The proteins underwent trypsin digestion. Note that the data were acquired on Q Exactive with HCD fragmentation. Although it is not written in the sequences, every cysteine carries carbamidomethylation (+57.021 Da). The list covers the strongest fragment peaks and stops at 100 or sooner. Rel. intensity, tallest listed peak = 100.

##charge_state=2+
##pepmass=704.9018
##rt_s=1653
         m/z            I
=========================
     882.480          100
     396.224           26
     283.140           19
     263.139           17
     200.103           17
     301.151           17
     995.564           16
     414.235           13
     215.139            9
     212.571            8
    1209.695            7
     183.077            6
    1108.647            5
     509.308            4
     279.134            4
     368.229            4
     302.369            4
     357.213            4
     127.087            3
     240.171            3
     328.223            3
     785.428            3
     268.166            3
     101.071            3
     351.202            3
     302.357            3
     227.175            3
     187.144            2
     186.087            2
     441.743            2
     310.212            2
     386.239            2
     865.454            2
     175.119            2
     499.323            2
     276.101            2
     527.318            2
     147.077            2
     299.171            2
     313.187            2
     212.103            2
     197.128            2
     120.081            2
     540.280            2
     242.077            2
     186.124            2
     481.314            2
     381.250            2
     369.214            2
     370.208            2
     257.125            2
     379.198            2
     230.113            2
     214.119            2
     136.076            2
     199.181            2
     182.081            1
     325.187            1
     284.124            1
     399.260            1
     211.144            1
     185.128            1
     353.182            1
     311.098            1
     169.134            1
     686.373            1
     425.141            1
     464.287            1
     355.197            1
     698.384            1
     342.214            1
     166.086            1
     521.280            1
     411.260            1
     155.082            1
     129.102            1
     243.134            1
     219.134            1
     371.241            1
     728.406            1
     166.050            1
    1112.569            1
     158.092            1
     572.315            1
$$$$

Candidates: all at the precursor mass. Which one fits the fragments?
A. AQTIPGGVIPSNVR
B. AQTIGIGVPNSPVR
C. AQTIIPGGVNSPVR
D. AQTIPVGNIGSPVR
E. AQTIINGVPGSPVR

C, namely AQTIIPGGVNSPVR.

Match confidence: 99%
Identified fragments: 101.071 [imm. Q], 127.087 [PG-CO internal], 155.082 [PG internal], 158.092 [y(1)-NH3], 169.134 [PV-CO internal], 175.119 [y(1)], 183.077 [b(2)-NH3], 186.124 [VN-CO internal], 187.144 [TI-CO internal], 197.128 [PV internal], 199.181 [II-CO internal], 200.103 [b(2)], 211.144 [IP internal], 212.103 [PGG internal], 214.119 [VN internal], 215.139 [TI internal], 227.175 [II internal], 230.113 [QT internal], 268.166 [IPG internal], 283.140 [b(3)-H2O], 284.124 [b(3)-NH3], 301.151 [b(3)], 310.212 [TII-H2O internal], 325.187 [IPGG internal], 328.223 [TII internal], 371.241 [y(3)], 381.250 [IIPG internal], 386.239 [a(4)], 396.224 [b(4)-H2O], 414.235 [b(4)], 441.743 [y(9)++], 499.323 [a(5)], 509.308 [b(5)-H2O], 527.318 [b(5)], 572.315 [y(5)], 728.406 [y(7)], 785.428 [y(8)], 865.454 [y(9)-NH3], 882.480 [y(9)], 995.564 [y(10)], 1108.647 [y(11)], 1209.695 [y(12)]